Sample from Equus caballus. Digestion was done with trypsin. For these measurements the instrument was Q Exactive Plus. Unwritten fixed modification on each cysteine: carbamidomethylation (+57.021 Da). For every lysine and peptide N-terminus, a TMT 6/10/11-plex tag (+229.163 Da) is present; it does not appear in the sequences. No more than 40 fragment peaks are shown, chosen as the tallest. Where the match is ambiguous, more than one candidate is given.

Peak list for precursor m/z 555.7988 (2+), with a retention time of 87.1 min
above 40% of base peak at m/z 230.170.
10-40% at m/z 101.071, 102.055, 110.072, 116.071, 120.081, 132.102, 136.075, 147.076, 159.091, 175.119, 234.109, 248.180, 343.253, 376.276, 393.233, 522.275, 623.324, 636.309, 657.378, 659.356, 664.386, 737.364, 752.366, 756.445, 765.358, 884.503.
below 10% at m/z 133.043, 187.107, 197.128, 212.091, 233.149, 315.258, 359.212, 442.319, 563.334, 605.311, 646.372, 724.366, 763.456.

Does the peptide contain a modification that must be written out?
No reportable modification.

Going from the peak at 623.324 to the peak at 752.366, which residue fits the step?
The spacing comes out at 129.042. That corresponds to glutamate (E), residue mass 129.043.

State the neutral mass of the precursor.
1109.583 Da, found by subtracting 1.00728 from the m/z and multiplying the difference by 2.

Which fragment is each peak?
132.102	y1
393.233	b1
522.275	b2
623.324	b3
752.366	b4
605.311	b3-H2O
724.366	a4
102.055	imm. E
136.075	imm. Y
230.170	tag ion

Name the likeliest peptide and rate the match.
YETELNL (prob. 95%)

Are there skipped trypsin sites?
There are none.

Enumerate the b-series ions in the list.
b1, b2, b3 and b4.

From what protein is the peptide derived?
Keratin, type I cytoskeletal 14 (KRT14, P02533, Homo sapiens), residues 204 to 210 (shared; other genes: 1).